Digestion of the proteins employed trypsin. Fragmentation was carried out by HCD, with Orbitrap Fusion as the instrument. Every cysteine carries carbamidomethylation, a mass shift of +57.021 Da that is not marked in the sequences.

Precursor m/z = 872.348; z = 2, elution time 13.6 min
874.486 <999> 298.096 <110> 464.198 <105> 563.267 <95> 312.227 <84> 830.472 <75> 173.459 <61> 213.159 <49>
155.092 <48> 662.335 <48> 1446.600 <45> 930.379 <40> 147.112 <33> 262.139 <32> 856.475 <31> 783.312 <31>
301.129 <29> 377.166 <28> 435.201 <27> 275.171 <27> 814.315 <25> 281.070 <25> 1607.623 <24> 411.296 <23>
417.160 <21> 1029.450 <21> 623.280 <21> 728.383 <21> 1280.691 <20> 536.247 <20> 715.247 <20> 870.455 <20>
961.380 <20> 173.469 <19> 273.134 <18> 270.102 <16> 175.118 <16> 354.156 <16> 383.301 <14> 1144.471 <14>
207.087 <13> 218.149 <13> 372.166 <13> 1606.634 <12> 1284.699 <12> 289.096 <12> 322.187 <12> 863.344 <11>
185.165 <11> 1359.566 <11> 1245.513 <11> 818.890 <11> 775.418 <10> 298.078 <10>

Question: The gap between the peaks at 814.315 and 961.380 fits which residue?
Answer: The spacing comes out at 147.065. That corresponds to phenylalanine (F), residue mass 147.068.

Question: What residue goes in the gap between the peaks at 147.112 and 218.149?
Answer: The spacing of 71.037 matches alanine (A), whose residue mass is 71.037.

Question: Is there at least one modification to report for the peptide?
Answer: No modification to report.

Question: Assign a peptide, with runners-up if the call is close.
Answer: HCSNTDVFCSTCGAK (prob. 0.99)

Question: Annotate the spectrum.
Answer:
  298.096 b2
  1446.600 y13
  930.379 y8
  147.112 y1
  783.312 y7
  435.201 y4
  275.171 y3
  814.315 b7
  1029.450 y9
  623.280 y6
  536.247 y5
  715.247 b6
  961.380 b8
  270.102 a2
  1144.471 y10
  218.149 y2
  1606.634 y14
  289.096 internal-CGA
  863.344 p-H2O 2+
  1359.566 y12
  1245.513 y11

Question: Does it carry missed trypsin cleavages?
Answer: The peptide contains none.

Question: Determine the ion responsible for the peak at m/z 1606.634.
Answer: mz=1606.634; ion=y14; description=the last 14 residues (CSNTDVFCSTCGAK), charge 1+

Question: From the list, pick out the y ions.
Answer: y1, y2, y3, y4, y5, y6, y7, y8, y9, y10, y11, y12, y13 and y14.

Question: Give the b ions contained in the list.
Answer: b2, b6, b7 and b8.